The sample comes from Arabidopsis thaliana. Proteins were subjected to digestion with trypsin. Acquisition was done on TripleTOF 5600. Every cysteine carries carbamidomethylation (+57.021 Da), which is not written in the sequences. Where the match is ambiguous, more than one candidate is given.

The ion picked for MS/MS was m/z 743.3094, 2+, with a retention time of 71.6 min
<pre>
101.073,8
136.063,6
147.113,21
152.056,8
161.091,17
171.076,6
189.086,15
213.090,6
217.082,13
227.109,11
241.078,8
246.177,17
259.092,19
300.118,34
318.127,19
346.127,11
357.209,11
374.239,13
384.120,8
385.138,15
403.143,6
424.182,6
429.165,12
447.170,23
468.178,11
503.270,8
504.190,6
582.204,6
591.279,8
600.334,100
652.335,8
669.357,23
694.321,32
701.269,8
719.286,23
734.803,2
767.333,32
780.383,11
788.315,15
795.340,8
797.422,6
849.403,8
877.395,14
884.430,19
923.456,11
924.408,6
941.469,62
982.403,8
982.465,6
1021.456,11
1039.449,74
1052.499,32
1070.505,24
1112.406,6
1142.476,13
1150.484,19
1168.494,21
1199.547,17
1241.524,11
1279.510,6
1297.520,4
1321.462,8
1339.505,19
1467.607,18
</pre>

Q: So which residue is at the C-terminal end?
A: Lysine [K].

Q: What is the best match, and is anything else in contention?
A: TSEEGSQS[Phospho]PEQVK
Probability correct: 99%

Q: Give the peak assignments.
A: 147.113 -> y1, 161.091 -> a2, 171.076 -> b2-18, 189.086 -> b2, 217.082 -> int. SE, 246.177 -> y2, 259.092 -> int. EE, 300.118 -> b3-18, 318.127 -> b3, 357.209 -> y3-17, 374.239 -> y3, 403.143 -> int. SEEG, 429.165 -> b4-18, 447.170 -> b4, 504.190 -> b5, 600.334 -> y5, 669.357 -> y6-98, 694.321 -> parent-98^2+, 701.269 -> b7-18, 719.286 -> b7, 734.803 -> parent-17^2+, 767.333 -> y6, 788.315 -> b8-98, 797.422 -> y7-98, 877.395 -> y7-18, 884.430 -> y8-98, 941.469 -> y9-98, 1039.449 -> y9, 1070.505 -> y10-98, 1142.476 -> b11-98, 1150.484 -> y10-18, 1168.494 -> y10, 1199.547 -> y11-98, 1241.524 -> b12-98, 1279.510 -> y11-18, 1297.520 -> y11, 1339.505 -> b12

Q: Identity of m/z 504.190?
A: mz=504.190; ion=b5; description=the first 5 residues (TSEEG), charge 1+

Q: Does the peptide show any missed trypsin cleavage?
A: Zero missed sites.